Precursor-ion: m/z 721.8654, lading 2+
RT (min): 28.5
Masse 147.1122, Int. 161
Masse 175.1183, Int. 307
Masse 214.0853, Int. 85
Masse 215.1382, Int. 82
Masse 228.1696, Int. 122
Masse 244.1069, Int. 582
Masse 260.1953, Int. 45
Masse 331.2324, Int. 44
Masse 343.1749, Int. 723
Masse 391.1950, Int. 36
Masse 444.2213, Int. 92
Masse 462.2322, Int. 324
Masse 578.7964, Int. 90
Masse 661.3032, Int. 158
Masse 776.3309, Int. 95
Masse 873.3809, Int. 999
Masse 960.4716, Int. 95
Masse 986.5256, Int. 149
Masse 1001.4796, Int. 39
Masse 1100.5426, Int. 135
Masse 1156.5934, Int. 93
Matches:
* GWVVKPDGEHYR - almost certain
Modifications: none | Calculated monoisotopic mass: 1441.7102 Da | Order not fixed by the main ion series: G1-W2, G8-Y11
Fragment assignments:
| m/z | ion |
|---|---|
| 873.3809 | y7 |
| 343.1749 | b3 |
| 244.1069 | b2 |
| 175.1183 | y1 |
| 661.3032 | y5 |
| 1100.5426 | y9 |
| 228.1696 | internal-VK |
| 776.3309 | y6 |
| 1001.4796 | y8 |

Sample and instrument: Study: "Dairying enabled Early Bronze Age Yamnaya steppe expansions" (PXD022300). Conditions of this sample: organism: Homo sapiens; material: dental calculus (ancient). The digesting enzyme was trypsin. Data acquired on Q Exactive HF.